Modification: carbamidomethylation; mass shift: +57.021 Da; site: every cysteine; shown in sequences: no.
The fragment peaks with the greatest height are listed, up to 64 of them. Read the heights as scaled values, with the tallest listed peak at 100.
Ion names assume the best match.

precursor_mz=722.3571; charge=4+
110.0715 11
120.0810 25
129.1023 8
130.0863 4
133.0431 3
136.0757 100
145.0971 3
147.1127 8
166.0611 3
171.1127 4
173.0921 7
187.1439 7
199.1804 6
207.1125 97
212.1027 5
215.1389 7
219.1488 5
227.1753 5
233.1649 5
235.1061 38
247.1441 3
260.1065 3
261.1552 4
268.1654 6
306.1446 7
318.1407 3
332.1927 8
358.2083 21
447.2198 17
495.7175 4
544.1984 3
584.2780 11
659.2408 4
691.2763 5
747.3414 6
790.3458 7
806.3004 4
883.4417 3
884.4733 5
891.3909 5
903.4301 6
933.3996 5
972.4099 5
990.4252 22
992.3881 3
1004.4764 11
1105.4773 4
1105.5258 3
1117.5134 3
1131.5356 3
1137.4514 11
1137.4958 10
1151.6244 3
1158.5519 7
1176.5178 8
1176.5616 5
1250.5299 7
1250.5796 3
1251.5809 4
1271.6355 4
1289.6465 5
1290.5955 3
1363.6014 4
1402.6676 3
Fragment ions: 147.11 y1 +K, 332.19 y3 +GQ, 447.22 y4 +N(+0.98), 584.28 y5 +H, 747.34 y6 +Y, 933.40 y8 +GE, 990.43 y9 +G, 495.72 y9 2+, 1137.50 y10 +F, 1250.58 y11 +L, 235.11 b2 +AY, 306.14 b3 +A, 129.10 y1-H2O, 130.09 y1-NH3, 972.41 y9-H2O, 207.11 a2, 145.10 int(AT-CO), 173.09 int(AT), 187.14 int(TL-CO), 199.18 int(LI-CO), 215.14 int(TL), 227.18 int(LI), 110.07 H immonium, 120.08 F immonium, 136.08 Y immonium, 1251.58 y11 iso1
Interpretation: AYATLTPHPTNNELILFGGEYHN(+0.98)GQK, very likely, 90%
Elemental formula: C130H192N34O41; Precursor error: +0.3 ppm; Bonds covered: 11 of 25; Observed mass: 2885.399 Da; Stretches of unproven order: A1-Y2, T4-I15, G19-E20, G24-Q25

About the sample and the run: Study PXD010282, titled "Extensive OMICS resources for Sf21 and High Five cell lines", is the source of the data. Organisms in this study: Spodoptera frugiperda and Trichoplusia ni. The protein sample was treated with trypsin for digestion. These are deconvoluted peaks, so an ion of higher charge, the precursor included, can appear at its 1+ m/z.